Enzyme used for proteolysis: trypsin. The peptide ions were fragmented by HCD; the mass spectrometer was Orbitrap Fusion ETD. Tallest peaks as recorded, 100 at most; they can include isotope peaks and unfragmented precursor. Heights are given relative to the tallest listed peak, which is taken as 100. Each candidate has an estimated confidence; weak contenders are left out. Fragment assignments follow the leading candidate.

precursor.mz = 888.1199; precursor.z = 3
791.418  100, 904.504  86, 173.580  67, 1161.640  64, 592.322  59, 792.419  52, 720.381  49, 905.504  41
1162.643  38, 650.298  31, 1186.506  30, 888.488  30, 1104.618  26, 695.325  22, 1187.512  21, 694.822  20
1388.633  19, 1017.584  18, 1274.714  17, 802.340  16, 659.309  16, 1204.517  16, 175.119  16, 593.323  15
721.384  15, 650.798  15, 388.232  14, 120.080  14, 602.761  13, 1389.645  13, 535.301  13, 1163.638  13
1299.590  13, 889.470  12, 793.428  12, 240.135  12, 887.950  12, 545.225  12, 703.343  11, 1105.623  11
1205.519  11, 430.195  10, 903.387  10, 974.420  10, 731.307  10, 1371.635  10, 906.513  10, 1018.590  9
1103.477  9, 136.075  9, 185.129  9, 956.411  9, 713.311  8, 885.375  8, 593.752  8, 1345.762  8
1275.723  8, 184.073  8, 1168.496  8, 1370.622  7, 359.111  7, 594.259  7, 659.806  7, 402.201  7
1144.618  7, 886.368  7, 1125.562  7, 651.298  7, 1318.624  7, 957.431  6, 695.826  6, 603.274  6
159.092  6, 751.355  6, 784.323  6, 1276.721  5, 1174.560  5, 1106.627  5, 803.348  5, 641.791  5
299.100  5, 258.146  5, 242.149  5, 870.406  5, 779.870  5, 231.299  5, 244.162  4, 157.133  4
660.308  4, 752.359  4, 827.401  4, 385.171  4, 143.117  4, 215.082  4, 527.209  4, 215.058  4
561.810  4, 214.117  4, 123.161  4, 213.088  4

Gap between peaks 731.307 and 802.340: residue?
The gap is 71.033, which matches alanine (A), residue mass 71.037.

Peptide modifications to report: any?
Yes, deamidation on N1.

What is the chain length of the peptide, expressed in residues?
26 residues in total.

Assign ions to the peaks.
175.119 y1 +R; 388.232 y3 +NV; 535.301 y4 +F; 592.322 y5 +G; 720.381 y6 +Q; 791.418 y7 +A; 904.504 y8 +L; 1017.584 y9 +L; 1104.618 y10 +S; 1161.640 y11 +G; 1274.714 y12 +L; 1345.762 y13 +A; 430.195 b5; 545.225 b6 +D; 731.307 b7 +W; 802.340 b8 +A; 903.387 b9 +T; 974.420 b10 +A; 1103.477 b11 +E; 1204.517 b12 +T; 1388.633 b14 +LA; 1144.618 y11-NH3; 299.100 b4-H2O; 527.209 b6-H2O; 784.323 b8-H2O; 885.375 b9-H2O; 886.368 b9-NH3; 956.411 b10-H2O; 1186.506 b12-H2O; 1299.590 b13-H2O; 1370.622 b14-H2O; 402.201 a5; 157.133 internal LA-CO; 185.129 internal LA; 240.135 internal SGL-H2O; 242.149 internal ALG; 258.146 internal SGL; 120.080 Imm-F; 159.092 Imm-W; 593.323 y5 iso1; 721.384 y6 iso1; 792.419 y7 iso1; 793.428 y7 iso2; 803.348 b8 iso1; 905.504 y8 iso1; 906.513 y8 iso2; 1018.590 y9 iso1; 1105.623 y10 iso1; 1106.627 y10 iso2; 1162.643 y11 iso1; 1163.638 y11 iso2; 1187.512 b12-H2O iso1; 1205.519 b12 iso1; 1275.723 y12 iso1; 1276.721 y12 iso2; 1371.635 b14-H2O iso1; 1389.645 b14 iso1

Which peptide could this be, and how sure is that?
* N[+0.9840]GSGLDWATAETLALGSLLAQGFNVR - 0.98

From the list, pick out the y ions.
y1, y3, y4, y5, y6, y7, y8, y9, y10, y11, y12 and y13.

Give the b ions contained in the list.
b5, b6, b7, b8, b9, b10, b11, b12 and b14.

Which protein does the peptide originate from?
2-oxoadipate dehydrogenase complex component E1 (Dhtkd1, A2ATU0), residues 566 to 591.

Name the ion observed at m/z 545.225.
Peak at m/z 545.225, assigned b6: the first 6 residues (NGSGLD), charge 1+.